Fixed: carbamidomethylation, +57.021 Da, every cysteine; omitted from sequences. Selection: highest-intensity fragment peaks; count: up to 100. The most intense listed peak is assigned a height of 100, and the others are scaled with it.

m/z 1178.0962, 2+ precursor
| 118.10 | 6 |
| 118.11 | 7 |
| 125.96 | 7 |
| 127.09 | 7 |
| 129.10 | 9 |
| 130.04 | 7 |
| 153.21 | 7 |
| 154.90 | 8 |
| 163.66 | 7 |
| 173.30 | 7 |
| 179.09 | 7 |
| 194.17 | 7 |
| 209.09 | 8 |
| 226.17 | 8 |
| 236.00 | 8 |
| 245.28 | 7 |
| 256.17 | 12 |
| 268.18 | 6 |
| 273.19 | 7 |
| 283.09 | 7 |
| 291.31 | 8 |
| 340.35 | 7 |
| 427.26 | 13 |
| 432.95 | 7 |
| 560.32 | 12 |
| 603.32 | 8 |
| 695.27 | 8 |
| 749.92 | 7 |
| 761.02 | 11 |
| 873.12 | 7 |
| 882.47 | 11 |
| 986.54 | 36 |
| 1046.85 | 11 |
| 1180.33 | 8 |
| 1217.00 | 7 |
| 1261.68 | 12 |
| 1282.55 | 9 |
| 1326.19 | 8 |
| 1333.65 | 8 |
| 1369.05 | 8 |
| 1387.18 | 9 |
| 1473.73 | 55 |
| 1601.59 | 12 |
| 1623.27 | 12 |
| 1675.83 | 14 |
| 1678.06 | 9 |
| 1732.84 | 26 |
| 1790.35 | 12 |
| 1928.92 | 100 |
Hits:
1. (carb)-VGVKPVGSDPDFQPELSGAGSRL 0.55
Matched peaks: 427.26 = b4 | 560.32 = y6 | 882.47 = b9 | 986.54 = y10 | 1473.73 = y14 | 1732.84 = y17 | 1928.92 = y19

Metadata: The sample analysed here came from Homo sapiens. Fragmented using HCD.